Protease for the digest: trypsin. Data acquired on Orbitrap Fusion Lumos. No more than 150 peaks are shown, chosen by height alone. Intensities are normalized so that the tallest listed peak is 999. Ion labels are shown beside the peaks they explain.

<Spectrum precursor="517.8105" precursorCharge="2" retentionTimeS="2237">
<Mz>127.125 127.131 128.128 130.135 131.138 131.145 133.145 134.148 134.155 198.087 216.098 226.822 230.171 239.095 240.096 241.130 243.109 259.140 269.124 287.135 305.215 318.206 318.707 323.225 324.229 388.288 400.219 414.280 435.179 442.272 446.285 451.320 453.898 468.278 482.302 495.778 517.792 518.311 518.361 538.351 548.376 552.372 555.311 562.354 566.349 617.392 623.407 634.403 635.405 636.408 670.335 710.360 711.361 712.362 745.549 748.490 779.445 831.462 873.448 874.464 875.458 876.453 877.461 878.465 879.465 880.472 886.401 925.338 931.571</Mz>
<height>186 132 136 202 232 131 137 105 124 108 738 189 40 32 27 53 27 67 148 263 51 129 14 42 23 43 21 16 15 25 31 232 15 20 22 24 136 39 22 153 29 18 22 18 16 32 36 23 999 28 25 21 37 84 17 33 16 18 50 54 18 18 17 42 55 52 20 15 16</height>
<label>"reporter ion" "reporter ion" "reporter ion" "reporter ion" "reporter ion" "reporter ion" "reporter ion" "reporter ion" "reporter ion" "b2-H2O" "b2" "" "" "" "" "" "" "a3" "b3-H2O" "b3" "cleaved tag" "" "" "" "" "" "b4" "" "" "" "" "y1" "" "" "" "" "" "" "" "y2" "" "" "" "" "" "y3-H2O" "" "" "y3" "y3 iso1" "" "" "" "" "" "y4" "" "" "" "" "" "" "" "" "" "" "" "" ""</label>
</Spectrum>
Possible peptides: {"NTAIPSK(+304.21)": "very high"}
Theoretical neutral mass: 1033.6092 Da
Precursor mass error: -2.7 ppm
Matched intensity: 71%
Backbone bonds with an ion: 5 of 6
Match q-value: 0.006
Protein match: Chaperone protein DnaK (dnaK, Q6MNF8)
Neutral mass: 1033.606 Da
Order not shown by the fragments: N1-T2